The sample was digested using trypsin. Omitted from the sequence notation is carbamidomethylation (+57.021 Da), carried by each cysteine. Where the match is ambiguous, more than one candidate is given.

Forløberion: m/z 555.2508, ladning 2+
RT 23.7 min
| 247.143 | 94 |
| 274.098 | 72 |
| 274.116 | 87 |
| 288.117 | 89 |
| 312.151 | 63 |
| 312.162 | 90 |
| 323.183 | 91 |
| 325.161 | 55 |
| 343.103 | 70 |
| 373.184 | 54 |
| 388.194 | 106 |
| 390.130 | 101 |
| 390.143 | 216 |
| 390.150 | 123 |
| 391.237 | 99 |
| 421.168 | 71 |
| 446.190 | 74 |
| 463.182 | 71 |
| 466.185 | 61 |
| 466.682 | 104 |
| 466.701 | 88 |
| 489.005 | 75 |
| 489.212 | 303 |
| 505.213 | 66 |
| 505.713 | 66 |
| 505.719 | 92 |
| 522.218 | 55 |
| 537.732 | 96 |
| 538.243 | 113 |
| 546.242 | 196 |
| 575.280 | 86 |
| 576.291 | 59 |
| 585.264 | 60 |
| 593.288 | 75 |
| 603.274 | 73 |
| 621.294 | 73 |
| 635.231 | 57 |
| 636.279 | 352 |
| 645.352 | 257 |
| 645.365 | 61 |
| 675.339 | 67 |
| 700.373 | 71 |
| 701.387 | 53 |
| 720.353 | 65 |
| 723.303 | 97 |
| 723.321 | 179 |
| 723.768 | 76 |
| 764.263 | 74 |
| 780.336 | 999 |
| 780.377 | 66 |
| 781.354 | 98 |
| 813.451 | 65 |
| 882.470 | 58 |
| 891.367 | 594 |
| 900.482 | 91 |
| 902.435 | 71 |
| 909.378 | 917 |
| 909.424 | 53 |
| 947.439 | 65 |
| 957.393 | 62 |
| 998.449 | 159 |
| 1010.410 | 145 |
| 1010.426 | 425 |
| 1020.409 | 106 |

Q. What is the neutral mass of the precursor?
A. A neutral mass of 1108.487 Da follows from (m/z − 1.00728) × 2.

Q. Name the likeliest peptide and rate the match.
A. VTEGSFVY[+79.9663]K
Estimated probability: 99%

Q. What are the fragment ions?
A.
ion	m/z
int(FV)	247.143
int(TEG)	288.117
b3-H2O	312.151
y2	390.143
y7-H2O 2+	446.190
y3	489.212
y8 2+	505.713
prec-H2O 2+	546.242
b6-H2O	603.274
b6	621.294
y4	636.279
b7	720.353
y5	723.303
y6	780.336
y7-H2O	891.367
y7	909.378
y8	1010.426